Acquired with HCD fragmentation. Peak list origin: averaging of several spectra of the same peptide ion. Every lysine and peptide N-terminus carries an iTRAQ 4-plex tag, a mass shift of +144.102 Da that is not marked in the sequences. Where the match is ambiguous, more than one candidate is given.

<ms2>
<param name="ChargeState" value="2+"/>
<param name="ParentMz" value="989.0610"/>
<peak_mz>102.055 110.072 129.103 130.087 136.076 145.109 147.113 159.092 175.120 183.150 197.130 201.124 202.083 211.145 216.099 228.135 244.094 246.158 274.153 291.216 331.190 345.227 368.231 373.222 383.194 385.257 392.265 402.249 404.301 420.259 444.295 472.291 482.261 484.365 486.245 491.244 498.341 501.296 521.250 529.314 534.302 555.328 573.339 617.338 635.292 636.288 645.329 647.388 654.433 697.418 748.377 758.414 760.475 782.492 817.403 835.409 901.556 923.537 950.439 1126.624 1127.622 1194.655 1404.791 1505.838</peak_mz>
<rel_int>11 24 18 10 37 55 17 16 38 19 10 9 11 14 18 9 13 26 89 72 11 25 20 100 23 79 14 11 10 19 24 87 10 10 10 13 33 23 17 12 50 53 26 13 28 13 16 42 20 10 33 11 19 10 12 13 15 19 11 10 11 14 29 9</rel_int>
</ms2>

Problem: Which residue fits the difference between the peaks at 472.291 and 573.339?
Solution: Gap of 101.048 observed, consistent with residue mass 101.048 for threonine (T).

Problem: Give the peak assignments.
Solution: 373.222 (b2) | 274.153 (b1) | 472.291 (b3) | 291.216 (y1) | 145.109 (tag ion) | 555.328 (b4-18) | 534.302 (y3) | 647.388 (y4) | 136.076 (imm. Y) | 1404.791 (y11) | 573.339 (b4) | 246.158 (a1) | 345.227 (a2) | 444.295 (a3) | 383.194 (int. PLGD) | 420.259 (y2) | 760.475 (y5) | 183.150 (int. PL-28) | 923.537 (y6) | 216.099 (int. NE-28) | 645.329 (int. PLGDVY) | 211.145 (int. PL) | 1194.655 (y9) | 244.094 (int. NE) | 102.055 (imm. E) | 402.249 (y2-18) | 482.261 (int. PLGDV) | 228.135 (int. IN) | 1505.838 (y12) | 201.124 (int. VT)

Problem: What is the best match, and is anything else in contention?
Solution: EVVTPLGDVYIINEK (confidence 99%)

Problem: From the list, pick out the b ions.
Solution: b1, b2, b3 and b4.

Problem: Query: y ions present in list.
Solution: y1, y2, y3, y4, y5, y6, y9, y11 and y12.

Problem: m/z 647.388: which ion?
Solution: m/z 647.388 = y4; the last 4 residues (INEK), charge 1+.